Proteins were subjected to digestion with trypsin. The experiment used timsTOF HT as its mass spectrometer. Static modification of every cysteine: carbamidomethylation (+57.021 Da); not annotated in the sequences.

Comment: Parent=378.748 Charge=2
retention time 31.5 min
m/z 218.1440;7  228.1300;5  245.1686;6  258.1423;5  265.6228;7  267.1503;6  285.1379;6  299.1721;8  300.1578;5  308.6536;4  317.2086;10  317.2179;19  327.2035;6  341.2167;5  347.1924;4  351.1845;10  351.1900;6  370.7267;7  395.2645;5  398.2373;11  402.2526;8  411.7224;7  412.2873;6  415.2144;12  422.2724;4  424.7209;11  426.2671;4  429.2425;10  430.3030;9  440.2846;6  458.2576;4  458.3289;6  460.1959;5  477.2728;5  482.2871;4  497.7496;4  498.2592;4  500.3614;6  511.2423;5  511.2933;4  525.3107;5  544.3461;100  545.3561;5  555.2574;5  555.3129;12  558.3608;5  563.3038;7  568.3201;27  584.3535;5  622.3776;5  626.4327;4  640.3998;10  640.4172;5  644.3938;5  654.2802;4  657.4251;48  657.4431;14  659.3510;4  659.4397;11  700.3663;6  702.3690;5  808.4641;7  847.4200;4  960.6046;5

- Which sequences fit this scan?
  VLNLVAK
Match probability: 0.85

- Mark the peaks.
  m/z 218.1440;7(?)  228.1300;5(?)  245.1686;6(?)  258.1423;5(?)  265.6228;7(?)  267.1503;6(?)  285.1379;6(?)  299.1721;8(?)  300.1578;5(?)  308.6536;4(?)  317.2086;10(?)  317.2179;19(y3)  327.2035;6(b3)  341.2167;5(int. LNL)  347.1924;4(?)  351.1845;10(?)  351.1900;6(?)  370.7267;7(?)  395.2645;5(?)  398.2373;11(int. NLVA)  402.2526;8(?)  411.7224;7(?)  412.2873;6(?)  415.2144;12(?)  422.2724;4(b4-H2O)  424.7209;11(?)  426.2671;4(?)  429.2425;10(?)  430.3030;9(y4)  440.2846;6(b4)  458.2576;4(?)  458.3289;6(?)  460.1959;5(?)  477.2728;5(?)  482.2871;4(?)  497.7496;4(?)  498.2592;4(?)  500.3614;6(?)  511.2423;5(?)  511.2933;4(?)  525.3107;5(?)  544.3461;100(y5)  545.3561;5(?)  555.2574;5(?)  555.3129;12(?)  558.3608;5(?)  563.3038;7(?)  568.3201;27(?)  584.3535;5(?)  622.3776;5(?)  626.4327;4(?)  640.3998;10(y6-NH3)  640.4172;5(?)  644.3938;5(?)  654.2802;4(?)  657.4251;48(y6)  657.4431;14(?)  659.3510;4(?)  659.4397;11(?)  700.3663;6(?)  702.3690;5(?)  808.4641;7(?)  847.4200;4(?)  960.6046;5(?)

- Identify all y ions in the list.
  y3, y4, y5 and y6.

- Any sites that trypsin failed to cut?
  Zero.

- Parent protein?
  CheW-like domain-containing protein (NEF87_000979, A0ABY6HMF5), residues 165 to 171.